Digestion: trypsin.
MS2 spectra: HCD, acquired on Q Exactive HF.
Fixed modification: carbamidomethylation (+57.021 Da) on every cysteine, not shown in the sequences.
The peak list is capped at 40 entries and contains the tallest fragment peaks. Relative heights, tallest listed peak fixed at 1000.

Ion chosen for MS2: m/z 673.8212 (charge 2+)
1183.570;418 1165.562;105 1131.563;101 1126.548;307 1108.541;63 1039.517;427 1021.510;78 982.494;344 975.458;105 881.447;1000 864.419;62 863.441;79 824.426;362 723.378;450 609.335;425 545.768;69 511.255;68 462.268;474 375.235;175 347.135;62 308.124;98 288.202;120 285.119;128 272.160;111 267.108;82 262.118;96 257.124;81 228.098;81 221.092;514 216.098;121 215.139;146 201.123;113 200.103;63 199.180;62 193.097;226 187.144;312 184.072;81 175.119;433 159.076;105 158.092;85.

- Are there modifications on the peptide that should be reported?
  No, there is none to report.

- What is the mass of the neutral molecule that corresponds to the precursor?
  Neutral mass: 1345.628 Da; formula: (m/z − 1.00728) × 2.

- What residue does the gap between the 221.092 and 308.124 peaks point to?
  A gap of 87.032 fits serine (S), residue mass 87.032.

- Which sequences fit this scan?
  YGSGTGTNFSSLR (confidence 0.99)

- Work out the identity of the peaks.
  {"y1-NH3": 158.092, "int(GT)": 159.076, "y1": 175.119, "a2": 193.097, "int(SL)": 201.123, "int(TN)": 216.098, "b2": 221.092, "int(NF)": 262.118, "y2": 288.202, "b3": 308.124, "b4-H2O": 347.135, "y3": 375.235, "y4": 462.268, "y10-H2O^2": 511.255, "y5": 609.335, "y6": 723.378, "y7": 824.426, "y8-H2O": 863.441, "y8-NH3": 864.419, "y8": 881.447, "y9": 982.494, "y10-H2O": 1021.510, "y10": 1039.517, "y11-H2O": 1108.541, "y11": 1126.548, "y12-H2O": 1165.562, "y12": 1183.570}

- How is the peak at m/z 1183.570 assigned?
  Identity of m/z 1183.570: y12 - the last 12 residues (GSGTGTNFSSLR), charge 1+.

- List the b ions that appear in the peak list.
  b2 and b3.

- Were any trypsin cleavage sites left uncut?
  Missed sites: 0.